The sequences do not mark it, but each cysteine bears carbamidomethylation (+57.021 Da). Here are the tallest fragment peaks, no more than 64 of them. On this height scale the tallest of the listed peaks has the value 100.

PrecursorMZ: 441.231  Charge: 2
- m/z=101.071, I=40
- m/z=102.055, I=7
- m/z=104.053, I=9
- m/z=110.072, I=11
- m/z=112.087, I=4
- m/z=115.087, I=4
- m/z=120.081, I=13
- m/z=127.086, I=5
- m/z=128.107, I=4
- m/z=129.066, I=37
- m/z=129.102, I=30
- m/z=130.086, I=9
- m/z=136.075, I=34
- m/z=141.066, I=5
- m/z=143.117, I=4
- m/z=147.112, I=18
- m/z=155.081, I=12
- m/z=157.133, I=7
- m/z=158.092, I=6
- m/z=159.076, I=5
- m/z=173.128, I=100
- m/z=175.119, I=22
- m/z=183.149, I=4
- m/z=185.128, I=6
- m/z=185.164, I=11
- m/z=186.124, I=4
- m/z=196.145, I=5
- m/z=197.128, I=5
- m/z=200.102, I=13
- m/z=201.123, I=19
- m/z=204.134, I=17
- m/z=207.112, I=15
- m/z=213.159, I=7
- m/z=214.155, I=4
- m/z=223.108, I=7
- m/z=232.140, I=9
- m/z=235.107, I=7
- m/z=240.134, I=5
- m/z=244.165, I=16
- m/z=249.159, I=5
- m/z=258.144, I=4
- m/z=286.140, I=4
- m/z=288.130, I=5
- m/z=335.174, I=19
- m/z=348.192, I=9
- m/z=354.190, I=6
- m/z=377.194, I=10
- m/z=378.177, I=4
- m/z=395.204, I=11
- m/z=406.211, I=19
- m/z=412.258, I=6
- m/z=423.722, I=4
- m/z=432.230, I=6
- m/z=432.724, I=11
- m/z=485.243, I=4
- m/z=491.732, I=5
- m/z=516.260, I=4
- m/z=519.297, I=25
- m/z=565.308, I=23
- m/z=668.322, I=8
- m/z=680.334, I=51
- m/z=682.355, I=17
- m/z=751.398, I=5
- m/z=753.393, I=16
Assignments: 101.071 -> a(2), 129.066 -> b(2), 136.075 -> imm Y, 129.102 -> y(1)-H2O, 519.297 -> y(5), 406.211 -> y(4), 335.174 -> y(3), 147.112 -> y(1), 682.355 -> y(6), 204.134 -> y(2), 753.393 -> y(7), 200.102 -> b(3), 130.086 -> y(1)-NH3, 104.053 -> imm M, 348.192 -> internal-AYL, 186.124 -> y(2)-H2O
Sequence: GAAYLAMGK
Posterior probability: 0.99
Chemical formula: C39H64N10O11S; Calculated mass: 880.4477 Da; Share of listed intensity explained: 39%; Backbone bonds with an ion: 7 of 8; Protein: Serine/threonine-protein phosphatase 5 (AXG93_1040s1220, A0A176VES9); Position in protein: 91-99; Neutral mass: 880.447 Da; Residues whose order the peaks leave open: G1-A2

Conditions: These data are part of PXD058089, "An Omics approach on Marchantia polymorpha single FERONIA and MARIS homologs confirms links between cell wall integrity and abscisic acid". Organism of origin: Marchantia polymorpha. Sample conditions: run type: fraction series; material: thallus with rhizoids; pooled conditions: Tak-1, Tak-2, Mpfer-1, Mpmri-1; extract: strong cation exchange fractionation; fraction: SCX fraction 7. Proteolytic enzyme: trypsin. Instrument: Q Exactive Plus, HCD.